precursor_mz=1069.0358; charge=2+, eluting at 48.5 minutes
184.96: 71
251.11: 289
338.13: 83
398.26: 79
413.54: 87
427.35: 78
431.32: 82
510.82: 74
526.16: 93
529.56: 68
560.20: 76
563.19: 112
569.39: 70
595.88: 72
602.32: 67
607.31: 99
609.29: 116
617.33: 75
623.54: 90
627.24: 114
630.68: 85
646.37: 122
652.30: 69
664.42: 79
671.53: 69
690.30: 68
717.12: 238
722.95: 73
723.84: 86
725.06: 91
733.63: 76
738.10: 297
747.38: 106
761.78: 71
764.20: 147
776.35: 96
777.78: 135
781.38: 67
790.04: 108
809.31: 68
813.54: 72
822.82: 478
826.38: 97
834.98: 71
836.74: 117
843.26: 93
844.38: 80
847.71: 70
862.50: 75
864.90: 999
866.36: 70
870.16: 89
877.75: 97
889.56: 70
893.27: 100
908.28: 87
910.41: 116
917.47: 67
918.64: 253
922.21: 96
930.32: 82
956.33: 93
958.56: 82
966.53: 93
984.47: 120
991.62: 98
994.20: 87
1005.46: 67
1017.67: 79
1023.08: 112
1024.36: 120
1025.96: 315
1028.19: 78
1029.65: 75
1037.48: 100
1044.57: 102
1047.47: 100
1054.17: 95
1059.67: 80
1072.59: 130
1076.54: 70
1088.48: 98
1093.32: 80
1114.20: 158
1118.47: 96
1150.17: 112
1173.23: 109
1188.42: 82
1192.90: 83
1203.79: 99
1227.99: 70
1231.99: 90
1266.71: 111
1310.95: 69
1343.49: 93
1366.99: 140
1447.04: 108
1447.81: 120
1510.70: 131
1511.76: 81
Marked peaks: y7 (910.41), y8 +N (1024.36), y10 +LE (1266.71), y12 +PF (1510.70), b2 +LH (251.11), b3 +S (338.13), b5 +ST (526.16), b6 +T (627.24), b9 +PFL (984.47), b14^2 (809.31), b6-H2O (609.29), b9-H2O (966.53), y12+i (1511.76)
Candidate sequences:
  LHSSTTPFLENNM(ox)EFLIK - 0.90
Modified residues: oxidation on M13 | Elemental formula: C96H149N23O30S | Error: +0.4 ppm | Intensity explained: 14% | Bonds covered: 9 of 17 | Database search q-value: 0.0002 | Precursor neutral mass: 2136.057 Da

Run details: In terms of species, the sample is from Arabidopsis thaliana. The sample: treatment: CLE45 peptide; material: roots; dose: 20 nM; time: 3 h treatment; extract: anti-GFP immunoprecipitate, gel lane 15-250 kDa. Protease used: trypsin. Spectra were acquired on Orbitrap Fusion. Fragment m/z values are accurate only to about 0.5.